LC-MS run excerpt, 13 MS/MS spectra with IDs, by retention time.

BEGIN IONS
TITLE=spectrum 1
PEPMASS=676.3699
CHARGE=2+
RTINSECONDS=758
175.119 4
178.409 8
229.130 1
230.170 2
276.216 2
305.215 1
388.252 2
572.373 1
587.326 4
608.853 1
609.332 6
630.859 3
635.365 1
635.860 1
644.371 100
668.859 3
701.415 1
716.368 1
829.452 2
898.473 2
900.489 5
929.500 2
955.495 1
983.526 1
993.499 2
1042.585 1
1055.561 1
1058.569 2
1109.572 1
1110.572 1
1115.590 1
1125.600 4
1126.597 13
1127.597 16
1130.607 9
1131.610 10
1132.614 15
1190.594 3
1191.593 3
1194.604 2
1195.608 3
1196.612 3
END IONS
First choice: [TMTpro]-M[Oxidation]ALENGGLAR (90%)
Modifications: a TMTpro tag on the N-terminus and oxidation on M1
Explained intensity: 51%
Precursor neutral mass: 1350.725 Da
Peak labels: [(175.119, "y1+"), (229.130, "y2-NH3+"), (305.215, "tag ion"), (572.373, "b3-CH4SO+"), (587.326, "y6+"), (644.371, "prec-CH4SO++"), (701.415, "b4-CH4SO+"), (716.368, "y7+"), (829.452, "y8+"), (900.489, "y9+"), (929.500, "b7-CH4SO+"), (993.499, "b7+"), (1042.585, "b8-CH4SO+")]

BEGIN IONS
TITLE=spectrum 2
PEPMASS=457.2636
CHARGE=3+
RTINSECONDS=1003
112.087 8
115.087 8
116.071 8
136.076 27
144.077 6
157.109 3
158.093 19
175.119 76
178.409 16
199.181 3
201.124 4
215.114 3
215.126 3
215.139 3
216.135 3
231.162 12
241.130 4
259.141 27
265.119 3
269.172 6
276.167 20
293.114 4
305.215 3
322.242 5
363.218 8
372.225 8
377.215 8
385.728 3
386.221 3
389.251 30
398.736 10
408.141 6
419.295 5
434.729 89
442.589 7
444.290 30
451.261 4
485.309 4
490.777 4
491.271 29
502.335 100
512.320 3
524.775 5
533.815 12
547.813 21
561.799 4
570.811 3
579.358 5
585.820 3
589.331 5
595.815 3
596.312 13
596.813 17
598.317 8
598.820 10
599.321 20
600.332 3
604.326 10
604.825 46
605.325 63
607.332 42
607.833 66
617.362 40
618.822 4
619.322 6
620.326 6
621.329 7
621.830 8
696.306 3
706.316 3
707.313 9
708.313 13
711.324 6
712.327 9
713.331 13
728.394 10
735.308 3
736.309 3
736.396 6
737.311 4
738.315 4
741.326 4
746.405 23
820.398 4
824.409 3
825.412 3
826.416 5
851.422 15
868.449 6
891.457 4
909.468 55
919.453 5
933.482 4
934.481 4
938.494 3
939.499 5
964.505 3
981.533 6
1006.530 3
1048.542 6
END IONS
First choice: [TMTpro]-RYEDLLTR (99%)
Modifications: a TMTpro tag on the N-terminus
Explained intensity: 52%
Precursor neutral mass: 1368.769 Da
Peak labels: [(112.087, "imm. R-NH3"), (136.076, "imm. Y"), (157.109, "y1-H2O+"), (158.093, "y1-NH3+"), (175.119, "y1+"), (215.139, "int. LT"), (231.162, "b1++"), (259.141, "y2-NH3+"), (265.119, "int. YE-CO"), (276.167, "y2+"), (293.114, "int. YE"), (305.215, "tag ion"), (372.225, "y3-NH3+"), (377.215, "b3++"), (389.251, "y3+"), (408.141, "int. YED"), (434.729, "b4++"), (451.261, "prec-H2O+++"), (485.309, "y4-NH3+"), (491.271, "b5++"), (502.335, "y4+"), (547.813, "b6++"), (589.331, "b7-H2O++"), (600.332, "y5-NH3+"), (617.362, "y5+"), (728.394, "y6-H2O+"), (736.396, "b3-NH3+"), (746.405, "y6+"), (851.422, "b4-NH3+"), (868.449, "b4+"), (891.457, "y7-H2O+"), (909.468, "y7+"), (964.505, "b5-NH3+"), (981.533, "b5+")]

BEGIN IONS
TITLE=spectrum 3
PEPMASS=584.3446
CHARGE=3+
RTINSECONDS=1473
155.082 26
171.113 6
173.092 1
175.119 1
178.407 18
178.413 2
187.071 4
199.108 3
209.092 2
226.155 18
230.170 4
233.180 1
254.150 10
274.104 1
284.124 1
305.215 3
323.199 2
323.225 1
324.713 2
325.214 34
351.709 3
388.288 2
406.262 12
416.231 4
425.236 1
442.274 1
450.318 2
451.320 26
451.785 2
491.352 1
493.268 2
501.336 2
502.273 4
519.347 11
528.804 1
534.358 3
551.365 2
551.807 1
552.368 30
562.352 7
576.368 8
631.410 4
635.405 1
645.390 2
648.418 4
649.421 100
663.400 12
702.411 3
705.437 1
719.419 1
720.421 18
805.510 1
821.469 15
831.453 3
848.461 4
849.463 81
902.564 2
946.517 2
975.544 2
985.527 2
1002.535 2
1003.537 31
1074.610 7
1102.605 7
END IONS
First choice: [TMTpro]-TIGSGEPGVPTK[TMTpro] (99%)
Modifications: a TMTpro tag on the N-terminus and a TMTpro tag on K12
Explained intensity: 84%
Precursor neutral mass: 1750.012 Da
Peak labels: [(155.082, "int. PG"), (171.113, "int. IG"), (187.071, "int. GE"), (199.108, "int. PT"), (254.150, "int. PGV"), (274.104, "int. SGE"), (284.124, "int. GEP"), (305.215, "tag ion"), (325.214, "y3++"), (406.262, "b1+"), (451.320, "y1+"), (451.785, "y6++"), (491.352, "a2+"), (501.336, "b2-H2O+"), (519.347, "b2+"), (534.358, "y2-H2O+"), (552.368, "y2+"), (576.368, "b3+"), (631.410, "y3-H2O+"), (635.405, "a4+"), (645.390, "b4-H2O+"), (649.421, "y3+"), (663.400, "b4+"), (702.411, "b5-H2O+"), (720.421, "b5+"), (805.510, "y5+"), (821.469, "a6+"), (831.453, "b6-H2O+"), (849.463, "b6+"), (902.564, "y6+"), (946.517, "b7+"), (975.544, "a8+"), (985.527, "b8-H2O+"), (1003.537, "b8+"), (1074.610, "a9+"), (1102.605, "b9+")]

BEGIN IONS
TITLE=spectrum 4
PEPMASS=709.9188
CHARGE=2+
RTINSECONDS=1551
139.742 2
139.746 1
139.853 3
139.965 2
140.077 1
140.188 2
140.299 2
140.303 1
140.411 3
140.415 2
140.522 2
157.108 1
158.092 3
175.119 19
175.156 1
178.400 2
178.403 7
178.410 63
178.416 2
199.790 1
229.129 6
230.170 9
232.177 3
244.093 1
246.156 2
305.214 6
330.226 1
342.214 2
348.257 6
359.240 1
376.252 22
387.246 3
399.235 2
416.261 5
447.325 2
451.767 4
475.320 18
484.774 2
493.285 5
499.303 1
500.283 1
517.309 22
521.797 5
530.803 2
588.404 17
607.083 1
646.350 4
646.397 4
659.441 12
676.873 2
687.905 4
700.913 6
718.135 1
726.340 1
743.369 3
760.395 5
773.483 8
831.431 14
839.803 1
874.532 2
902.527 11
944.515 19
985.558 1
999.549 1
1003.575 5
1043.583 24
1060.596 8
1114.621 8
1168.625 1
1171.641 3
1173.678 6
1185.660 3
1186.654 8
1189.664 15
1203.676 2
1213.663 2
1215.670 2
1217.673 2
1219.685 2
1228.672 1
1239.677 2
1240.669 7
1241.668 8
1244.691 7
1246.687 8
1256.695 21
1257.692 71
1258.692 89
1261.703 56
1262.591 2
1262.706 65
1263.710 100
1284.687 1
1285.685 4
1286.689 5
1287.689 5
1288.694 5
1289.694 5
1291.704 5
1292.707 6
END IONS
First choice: [TMTpro]-AVLANETGLAR (99%)
Modifications: a TMTpro tag on the N-terminus
Explained intensity: 28%
Precursor neutral mass: 1417.823 Da
Peak labels: [(157.108, "y1-H2O+"), (158.092, "y1-NH3+"), (175.119, "y1+"), (229.129, "y2-NH3+"), (246.156, "y2+"), (305.214, "tag ion"), (342.214, "y3-NH3+"), (348.257, "a1+"), (359.240, "y3+"), (376.252, "b1+"), (399.235, "y4-NH3+"), (416.261, "y4+"), (447.325, "a2+"), (475.320, "b2+"), (499.303, "y5-H2O+"), (500.283, "y5-NH3+"), (517.309, "y5+"), (588.404, "b3+"), (646.350, "y6+"), (659.441, "b4+"), (700.913, "prec-H2O++"), (743.369, "y7-NH3+"), (760.395, "y7+"), (773.483, "b5+"), (831.431, "y8+"), (874.532, "a6+"), (902.527, "b6+"), (944.515, "y9+"), (985.558, "b7-H2O+"), (1003.575, "b7+"), (1043.583, "y10+"), (1060.596, "b8+"), (1173.678, "b9+")]

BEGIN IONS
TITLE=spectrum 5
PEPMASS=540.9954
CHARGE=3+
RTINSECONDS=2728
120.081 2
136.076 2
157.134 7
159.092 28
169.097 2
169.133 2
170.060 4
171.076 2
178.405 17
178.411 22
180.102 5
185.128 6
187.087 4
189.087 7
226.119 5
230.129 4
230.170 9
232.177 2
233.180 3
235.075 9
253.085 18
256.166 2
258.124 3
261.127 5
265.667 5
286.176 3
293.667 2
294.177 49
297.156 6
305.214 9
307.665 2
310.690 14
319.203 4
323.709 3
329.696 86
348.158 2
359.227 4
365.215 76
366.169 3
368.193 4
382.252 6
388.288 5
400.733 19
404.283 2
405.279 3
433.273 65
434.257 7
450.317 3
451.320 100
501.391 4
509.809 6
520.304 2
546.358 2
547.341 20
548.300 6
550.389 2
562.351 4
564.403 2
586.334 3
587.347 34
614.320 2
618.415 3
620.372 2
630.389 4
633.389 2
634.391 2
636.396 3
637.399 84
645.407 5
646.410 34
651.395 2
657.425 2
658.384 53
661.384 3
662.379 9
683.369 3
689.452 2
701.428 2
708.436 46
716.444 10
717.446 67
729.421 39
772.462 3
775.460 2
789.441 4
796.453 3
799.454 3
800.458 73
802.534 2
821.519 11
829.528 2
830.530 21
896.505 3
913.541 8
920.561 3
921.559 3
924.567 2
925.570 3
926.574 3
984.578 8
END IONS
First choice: [TMTpro]-QPGAAALAWK[TMTpro] (99%)
Modifications: a TMTpro tag on the N-terminus and a TMTpro tag on K10
Explained intensity: 49%
Precursor neutral mass: 1619.964 Da
Peak labels: [(157.134, "int. AL-CO"), (159.092, "imm. W"), (185.128, "int. AL"), (226.119, "int. PGA"), (230.129, "int. AW-CO"), (256.166, "int. AAL"), (258.124, "int. AW"), (297.156, "int. PGAA"), (305.214, "tag ion"), (310.690, "y2-NH3++"), (319.203, "y2++"), (368.193, "int. PGAAA"), (405.279, "a1+"), (433.273, "b1+"), (451.320, "y1+"), (587.347, "b3+"), (620.372, "y2-NH3+"), (630.389, "a4+"), (637.399, "y2+"), (658.384, "b4+"), (701.428, "a5+"), (708.436, "y3+"), (729.421, "b5+"), (772.462, "a6+"), (800.458, "b6+"), (821.519, "y4+"), (913.541, "b7+"), (984.578, "b8+")]

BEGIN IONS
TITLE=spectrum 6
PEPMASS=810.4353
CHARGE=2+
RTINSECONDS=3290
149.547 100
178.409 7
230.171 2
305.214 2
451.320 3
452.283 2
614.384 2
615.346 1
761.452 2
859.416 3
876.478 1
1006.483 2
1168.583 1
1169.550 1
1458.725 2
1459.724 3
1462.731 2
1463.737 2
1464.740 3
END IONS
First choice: [TMTpro]-FYEDFYK[TMTpro] (90%)
Modifications: a TMTpro tag on the N-terminus and a TMTpro tag on K7
Explained intensity: 15%
Precursor neutral mass: 1618.856 Da
Peak labels: [(305.214, "tag ion"), (451.320, "y1+"), (452.283, "b1+"), (614.384, "y2+"), (615.346, "b2+"), (761.452, "y3+"), (859.416, "b4+"), (876.478, "y4+"), (1006.483, "b5+"), (1168.583, "y6+"), (1169.550, "b6+")]

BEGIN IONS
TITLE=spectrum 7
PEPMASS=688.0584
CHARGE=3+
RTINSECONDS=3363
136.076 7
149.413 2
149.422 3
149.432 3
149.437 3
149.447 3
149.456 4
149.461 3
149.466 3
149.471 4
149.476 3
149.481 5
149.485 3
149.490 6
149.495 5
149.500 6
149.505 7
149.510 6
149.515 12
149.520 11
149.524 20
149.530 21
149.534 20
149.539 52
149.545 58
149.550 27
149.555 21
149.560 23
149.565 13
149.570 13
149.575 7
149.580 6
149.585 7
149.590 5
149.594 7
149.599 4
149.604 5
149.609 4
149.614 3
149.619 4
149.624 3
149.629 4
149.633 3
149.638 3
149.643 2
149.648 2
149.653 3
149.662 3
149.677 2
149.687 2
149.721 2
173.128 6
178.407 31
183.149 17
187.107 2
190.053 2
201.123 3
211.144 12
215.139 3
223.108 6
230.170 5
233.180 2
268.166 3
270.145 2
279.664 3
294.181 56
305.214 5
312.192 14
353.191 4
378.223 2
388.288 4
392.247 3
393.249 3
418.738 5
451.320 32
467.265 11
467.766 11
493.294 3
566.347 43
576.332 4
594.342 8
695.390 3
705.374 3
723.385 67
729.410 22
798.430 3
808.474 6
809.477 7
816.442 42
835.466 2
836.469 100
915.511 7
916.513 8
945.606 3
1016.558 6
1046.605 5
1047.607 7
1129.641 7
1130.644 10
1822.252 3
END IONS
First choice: [TMTpro]-STTELPLTVSYDK[TMTpro] (99%)
Modifications: a TMTpro tag on the N-terminus and a TMTpro tag on K13
Explained intensity: 44%
Precursor neutral mass: 2061.153 Da
Peak labels: [(136.076, "imm. Y"), (294.181, "int. PLT-H2O"), (305.214, "tag ion"), (312.192, "int. PLT"), (392.247, "b1+"), (451.320, "y1+"), (493.294, "b2+"), (566.347, "y2+"), (576.332, "b3-H2O+"), (594.342, "b3+"), (695.390, "a4+"), (705.374, "b4-H2O+"), (723.385, "b4+"), (729.410, "y3+"), (798.430, "y4-H2O+"), (808.474, "a5+"), (816.442, "y4+"), (836.469, "b5+"), (915.511, "y5+"), (916.513, "y5+ iso1"), (1016.558, "y6+"), (1046.605, "b7+"), (1047.607, "b7+ iso1"), (1129.641, "y7+"), (1130.644, "y7+ iso1")]

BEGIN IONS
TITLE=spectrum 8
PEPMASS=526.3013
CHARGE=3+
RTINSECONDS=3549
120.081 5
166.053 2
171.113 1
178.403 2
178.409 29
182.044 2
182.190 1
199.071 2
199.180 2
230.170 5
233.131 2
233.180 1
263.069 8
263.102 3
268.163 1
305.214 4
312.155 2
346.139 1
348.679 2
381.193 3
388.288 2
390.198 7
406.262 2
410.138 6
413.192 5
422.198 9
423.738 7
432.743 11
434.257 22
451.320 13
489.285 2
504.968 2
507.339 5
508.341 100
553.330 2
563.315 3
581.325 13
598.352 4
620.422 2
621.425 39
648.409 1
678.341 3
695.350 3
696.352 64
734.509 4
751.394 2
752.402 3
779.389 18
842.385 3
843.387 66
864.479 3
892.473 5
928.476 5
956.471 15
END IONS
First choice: [TMTpro]-EFDM[Oxidation]ILGK[TMTpro] (99%)
Modifications: a TMTpro tag on the N-terminus, oxidation on M4 and a TMTpro tag on K8
Explained intensity: 76%
Precursor neutral mass: 1575.882 Da
Peak labels: [(120.081, "imm. F"), (171.113, "int. LG"), (263.069, "int. DM[Oxidation]"), (263.102, "int. FD"), (305.214, "tag ion"), (406.262, "a1+"), (410.138, "int. FDM[Oxidation]"), (434.257, "b1+"), (451.320, "y1+"), (504.968, "prec-CH4SO+++"), (508.341, "y2+"), (553.330, "a2+"), (563.315, "b2-H2O+"), (581.325, "b2+"), (621.425, "y3+"), (678.341, "b3-H2O+"), (696.352, "b3+"), (734.509, "y4+"), (779.389, "b4-CH4SO+"), (843.387, "b4+"), (892.473, "b5-CH4SO+"), (928.476, "a5+"), (956.471, "b5+")]

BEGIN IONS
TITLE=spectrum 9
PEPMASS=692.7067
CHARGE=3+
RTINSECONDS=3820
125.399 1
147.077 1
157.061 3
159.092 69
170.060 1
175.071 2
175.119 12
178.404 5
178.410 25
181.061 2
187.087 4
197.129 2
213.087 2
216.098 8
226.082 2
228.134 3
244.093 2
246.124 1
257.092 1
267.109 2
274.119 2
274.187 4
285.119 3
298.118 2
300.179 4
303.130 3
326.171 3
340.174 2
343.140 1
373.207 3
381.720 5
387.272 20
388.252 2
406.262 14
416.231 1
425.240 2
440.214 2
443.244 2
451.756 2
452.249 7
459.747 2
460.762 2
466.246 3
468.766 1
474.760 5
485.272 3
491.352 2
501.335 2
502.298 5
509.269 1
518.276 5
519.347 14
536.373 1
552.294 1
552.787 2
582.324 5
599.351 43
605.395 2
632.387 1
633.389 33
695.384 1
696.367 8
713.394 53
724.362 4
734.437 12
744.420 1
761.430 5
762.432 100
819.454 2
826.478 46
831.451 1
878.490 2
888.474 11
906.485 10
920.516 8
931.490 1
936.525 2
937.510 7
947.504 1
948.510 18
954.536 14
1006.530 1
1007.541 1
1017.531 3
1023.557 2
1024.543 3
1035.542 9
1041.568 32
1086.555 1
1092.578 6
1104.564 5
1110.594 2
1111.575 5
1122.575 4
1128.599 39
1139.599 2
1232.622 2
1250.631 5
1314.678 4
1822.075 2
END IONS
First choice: [TMTpro]-TLNEWSSQINPDLVR (99%)
Modifications: a TMTpro tag on the N-terminus
Explained intensity: 82%
Precursor neutral mass: 2075.098 Da
Peak labels: [(147.077, "int. SS-CO"), (157.061, "int. SS-H2O"), (159.092, "imm. W"), (175.071, "int. SS"), (175.119, "y1+"), (213.087, "int. PD"), (216.098, "int. SQ"), (226.082, "int. NE-H2O"), (228.134, "int. LN"), (244.093, "int. NE"), (246.124, "int. WS-CO"), (274.119, "int. WS"), (274.187, "y2+"), (285.119, "int. SSQ-H2O"), (300.179, "y5++"), (303.130, "int. SSQ"), (326.171, "int. PDL"), (387.272, "y3+"), (406.262, "b1+"), (425.240, "int. PDLV"), (440.214, "int. INPD"), (468.766, "y8-H2O++"), (485.272, "y4-NH3+"), (491.352, "a2+"), (501.335, "b2-H2O+"), (502.298, "y4+"), (519.347, "b2+"), (582.324, "y5-NH3+"), (599.351, "y5+"), (605.395, "a3+"), (633.389, "b3+"), (695.384, "y6-H2O+"), (696.367, "y6-NH3+"), (713.394, "y6+"), (734.437, "a4+"), (744.420, "b4-H2O+"), (762.432, "b4+"), (826.478, "y7+"), (920.516, "a5+"), (931.490, "b5-NH3+"), (936.525, "y8-H2O+"), (937.510, "y8-NH3+"), (948.510, "b5+"), (954.536, "y8+"), (1007.541, "a6+"), (1017.531, "b6-H2O+"), (1023.557, "y9-H2O+"), (1024.543, "y9-NH3+"), (1035.542, "b6+"), (1041.568, "y9+"), (1104.564, "b7-H2O+"), (1110.594, "y10-H2O+"), (1111.575, "y10-NH3+"), (1122.575, "b7+"), (1128.599, "y10+"), (1232.622, "b8-H2O+"), (1250.631, "b8+"), (1314.678, "y11+")]

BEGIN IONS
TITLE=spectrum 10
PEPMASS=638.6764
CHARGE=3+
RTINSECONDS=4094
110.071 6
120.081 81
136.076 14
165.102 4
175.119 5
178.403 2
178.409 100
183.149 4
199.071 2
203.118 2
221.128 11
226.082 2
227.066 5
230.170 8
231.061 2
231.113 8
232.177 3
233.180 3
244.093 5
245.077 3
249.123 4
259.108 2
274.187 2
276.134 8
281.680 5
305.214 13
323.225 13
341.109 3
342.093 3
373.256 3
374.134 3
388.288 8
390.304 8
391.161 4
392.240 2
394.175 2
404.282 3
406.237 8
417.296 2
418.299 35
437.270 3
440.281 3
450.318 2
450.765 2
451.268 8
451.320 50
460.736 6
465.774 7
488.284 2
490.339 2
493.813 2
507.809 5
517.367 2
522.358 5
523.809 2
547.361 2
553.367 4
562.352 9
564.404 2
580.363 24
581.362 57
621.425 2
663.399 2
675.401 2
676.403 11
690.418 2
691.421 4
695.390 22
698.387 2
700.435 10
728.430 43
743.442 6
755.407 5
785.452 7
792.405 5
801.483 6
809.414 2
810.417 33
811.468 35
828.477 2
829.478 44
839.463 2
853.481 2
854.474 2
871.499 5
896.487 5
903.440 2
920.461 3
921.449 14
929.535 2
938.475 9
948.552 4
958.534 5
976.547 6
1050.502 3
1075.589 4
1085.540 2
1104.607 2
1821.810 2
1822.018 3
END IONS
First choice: [TMTpro]-LYFTFQDDEK[TMTpro] (99%)
Modifications: a TMTpro tag on the N-terminus and a TMTpro tag on K10
Explained intensity: 65%
Precursor neutral mass: 1913.007 Da
Peak labels: [(120.081, "imm. F"), (136.076, "imm. Y"), (221.128, "int. FT-CO"), (227.066, "int. DE-H2O"), (231.061, "int. DD"), (231.113, "int. FT-H2O"), (244.093, "int. QD"), (245.077, "int. DE"), (249.123, "int. FT"), (276.134, "int. FQ"), (281.680, "y2-H2O++"), (305.214, "tag ion"), (390.304, "a1+"), (391.161, "int. FQD"), (418.299, "b1+"), (451.320, "y1+"), (460.736, "y5-H2O++"), (553.367, "a2+"), (562.352, "y2-H2O+"), (580.363, "y2+"), (581.362, "b2+"), (695.390, "y3+"), (700.435, "a3+"), (728.430, "b3+"), (792.405, "y4-H2O+"), (801.483, "a4+"), (810.417, "y4+"), (811.468, "b4-H2O+"), (829.478, "b4+"), (920.461, "y5-H2O+"), (921.449, "y5-NH3+"), (938.475, "y5+"), (948.552, "a5+"), (958.534, "b5-H2O+"), (976.547, "b5+"), (1085.540, "y6+"), (1104.607, "b6+")]

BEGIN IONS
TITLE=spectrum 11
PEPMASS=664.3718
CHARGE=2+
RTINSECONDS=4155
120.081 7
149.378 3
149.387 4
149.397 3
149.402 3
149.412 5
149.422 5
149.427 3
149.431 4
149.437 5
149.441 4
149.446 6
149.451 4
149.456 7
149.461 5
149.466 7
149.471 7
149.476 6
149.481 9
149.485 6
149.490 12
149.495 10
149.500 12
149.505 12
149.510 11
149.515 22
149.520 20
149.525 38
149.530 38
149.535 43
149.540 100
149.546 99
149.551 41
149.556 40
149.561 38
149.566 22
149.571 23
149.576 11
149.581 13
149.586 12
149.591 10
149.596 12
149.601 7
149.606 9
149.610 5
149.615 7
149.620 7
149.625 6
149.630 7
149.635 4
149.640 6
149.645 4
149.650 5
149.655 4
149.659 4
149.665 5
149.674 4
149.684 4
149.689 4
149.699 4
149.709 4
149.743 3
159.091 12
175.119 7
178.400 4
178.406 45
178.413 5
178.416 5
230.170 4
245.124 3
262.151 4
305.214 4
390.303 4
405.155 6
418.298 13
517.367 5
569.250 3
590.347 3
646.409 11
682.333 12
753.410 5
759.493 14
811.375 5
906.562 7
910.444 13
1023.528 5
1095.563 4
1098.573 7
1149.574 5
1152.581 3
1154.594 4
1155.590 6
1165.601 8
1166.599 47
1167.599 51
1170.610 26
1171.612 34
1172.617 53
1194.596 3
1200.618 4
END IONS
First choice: [TMTpro]-LVELFC[Carbamidomethyl]SR (90%)
Modifications: a TMTpro tag on the N-terminus and carbamidomethylation on C6
Explained intensity: 9%
Precursor neutral mass: 1326.729 Da
Peak labels: [(120.081, "imm. F"), (175.119, "y1+"), (245.124, "y2-NH3+"), (262.151, "y2+"), (305.214, "tag ion"), (390.303, "a1+"), (405.155, "y3-NH3+"), (418.298, "b1+"), (517.367, "b2+"), (569.250, "y4+"), (646.409, "b3+"), (682.333, "y5+"), (759.493, "b4+"), (811.375, "y6+"), (906.562, "b5+"), (910.444, "y7+")]

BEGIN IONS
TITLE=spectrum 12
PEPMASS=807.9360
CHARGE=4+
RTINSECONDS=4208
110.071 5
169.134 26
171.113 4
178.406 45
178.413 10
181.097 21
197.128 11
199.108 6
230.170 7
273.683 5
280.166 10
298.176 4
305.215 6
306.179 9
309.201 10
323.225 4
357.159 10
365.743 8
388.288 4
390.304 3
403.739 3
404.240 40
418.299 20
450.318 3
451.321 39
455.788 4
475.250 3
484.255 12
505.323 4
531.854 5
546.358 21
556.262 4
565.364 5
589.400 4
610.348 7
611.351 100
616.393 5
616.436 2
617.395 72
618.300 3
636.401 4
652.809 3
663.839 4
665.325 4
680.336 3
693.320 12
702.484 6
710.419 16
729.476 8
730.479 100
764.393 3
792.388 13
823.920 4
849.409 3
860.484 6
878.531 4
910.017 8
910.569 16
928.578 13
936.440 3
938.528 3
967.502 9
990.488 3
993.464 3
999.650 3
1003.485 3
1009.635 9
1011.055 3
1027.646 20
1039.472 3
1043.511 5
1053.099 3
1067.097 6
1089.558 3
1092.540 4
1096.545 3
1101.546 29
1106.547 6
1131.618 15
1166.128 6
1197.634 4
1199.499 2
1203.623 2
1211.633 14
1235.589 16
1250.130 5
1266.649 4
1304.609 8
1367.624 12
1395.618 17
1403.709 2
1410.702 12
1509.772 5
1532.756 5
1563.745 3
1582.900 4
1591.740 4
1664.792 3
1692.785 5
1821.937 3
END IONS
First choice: [TMTpro]-IQALPTVPVTEEHVGSGLEC[Carbamidomethyl]PVC[Carbamidomethyl]K[TMTpro] (99%)
Modifications: a TMTpro tag on the N-terminus, carbamidomethylation on C20, carbamidomethylation on C23 and a TMTpro tag on K24
Explained intensity: 71%
Precursor neutral mass: 3227.715 Da
Peak labels: [(110.071, "imm. H"), (169.134, "int. VP-CO"), (171.113, "int. GL"), (181.097, "int. PT-H2O"), (197.128, "int. VP"), (199.108, "int. PT"), (280.166, "int. PTV-H2O"), (298.176, "int. PTV"), (305.215, "tag ion"), (306.179, "y2++"), (357.159, "int. C[Carbamidomethyl]PV"), (390.304, "a1+"), (404.240, "y4++"), (418.299, "b1+"), (451.321, "y1+"), (484.255, "y5++"), (546.358, "b2+"), (556.262, "int. PVTEE"), (589.400, "a3+"), (611.351, "y2+"), (617.395, "b3+"), (693.320, "int. PVTEEH"), (702.484, "a4+"), (710.419, "y3+"), (730.479, "b4+"), (823.920, "y12++"), (860.484, "b13++"), (910.017, "b14++"), (910.569, "b6-H2O+"), (928.578, "b6+"), (938.528, "b15++"), (967.502, "y5+"), (999.650, "a7+"), (1003.485, "y15++"), (1009.635, "b7-H2O+"), (1027.646, "b7+"), (1067.097, "b18++"), (1092.540, "y17-H2O++"), (1096.545, "y6+"), (1101.546, "y17++"), (1131.618, "b19++"), (1211.633, "b20++"), (1250.130, "y20++"), (1266.649, "y8+"), (1410.702, "y10+"), (1509.772, "y11+"), (1582.900, "b12+")]

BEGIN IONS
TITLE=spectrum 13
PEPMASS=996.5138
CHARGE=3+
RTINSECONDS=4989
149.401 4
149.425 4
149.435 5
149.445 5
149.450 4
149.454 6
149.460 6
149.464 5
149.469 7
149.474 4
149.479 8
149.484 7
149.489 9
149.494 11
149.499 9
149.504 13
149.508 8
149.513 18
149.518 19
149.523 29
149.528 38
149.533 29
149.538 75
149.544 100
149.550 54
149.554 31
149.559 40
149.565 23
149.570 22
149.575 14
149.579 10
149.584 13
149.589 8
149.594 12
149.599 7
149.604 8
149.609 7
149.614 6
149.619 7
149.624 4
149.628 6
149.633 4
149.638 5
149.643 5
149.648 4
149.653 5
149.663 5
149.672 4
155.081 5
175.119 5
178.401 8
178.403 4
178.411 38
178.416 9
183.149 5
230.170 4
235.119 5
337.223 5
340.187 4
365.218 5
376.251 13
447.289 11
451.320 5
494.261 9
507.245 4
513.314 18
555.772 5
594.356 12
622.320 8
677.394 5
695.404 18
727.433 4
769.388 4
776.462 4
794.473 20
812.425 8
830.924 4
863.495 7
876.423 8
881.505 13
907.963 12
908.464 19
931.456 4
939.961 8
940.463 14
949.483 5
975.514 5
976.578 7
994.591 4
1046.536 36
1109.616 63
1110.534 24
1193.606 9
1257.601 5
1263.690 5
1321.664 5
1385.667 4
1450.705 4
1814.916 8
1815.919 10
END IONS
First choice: [TMTpro]-AAFTVSLDPGPLEQFPHSM[Oxidation]EPQLR (99%)
Modifications: a TMTpro tag on the N-terminus and oxidation on M19
Explained intensity: 34%
Precursor neutral mass: 2986.520 Da
Peak labels: [(175.119, "y1+"), (340.187, "int. PLE"), (365.218, "int. PGPL"), (376.251, "b1+"), (447.289, "b2+"), (494.261, "int. PGPLE"), (507.245, "y8++"), (513.314, "y4+"), (555.772, "y9++"), (594.356, "b3+"), (622.320, "int. PGPLEQ"), (677.394, "b4-H2O+"), (695.404, "b4+"), (776.462, "b5-H2O+"), (794.473, "b5+"), (812.425, "y7-CH4SO+"), (863.495, "b6-H2O+"), (876.423, "y7+"), (881.505, "b6+"), (907.963, "y16-CH4SO++"), (908.464, "y16-CH4SO++ iso1"), (931.456, "y16-NH3++"), (939.961, "y16++"), (940.463, "y16++ iso1"), (949.483, "y8-CH4SO+"), (976.578, "b7-H2O+"), (994.591, "b7+"), (1046.536, "y9-CH4SO+"), (1109.616, "b8+"), (1110.534, "y9+"), (1193.606, "y10-CH4SO+"), (1257.601, "y10+"), (1263.690, "b10+"), (1321.664, "y11-CH4SO+"), (1385.667, "y11+"), (1450.705, "y12-CH4SO+"), (1814.916, "y16-CH4SO+"), (1815.919, "y16-CH4SO+ iso1")]

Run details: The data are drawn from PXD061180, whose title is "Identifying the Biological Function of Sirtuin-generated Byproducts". In terms of species, the sample is from Homo sapiens. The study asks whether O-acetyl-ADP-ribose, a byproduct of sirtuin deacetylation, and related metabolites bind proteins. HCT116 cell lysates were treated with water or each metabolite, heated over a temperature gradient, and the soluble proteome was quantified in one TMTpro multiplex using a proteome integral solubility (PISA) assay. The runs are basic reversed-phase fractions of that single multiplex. Experimental condition: strain: HCT116; material: cell lysate; extract: soluble fraction after 48-58 °C heat gradient; multiplexed treatments: water control, O-acetyl-ADP-ribose, ADP-ribose, nicotinamide, NAD, AMP (1 mM each). Enzyme used for proteolysis: trypsin. Spectra were acquired by HCD fragmentation; the instrument was Orbitrap Fusion Lumos.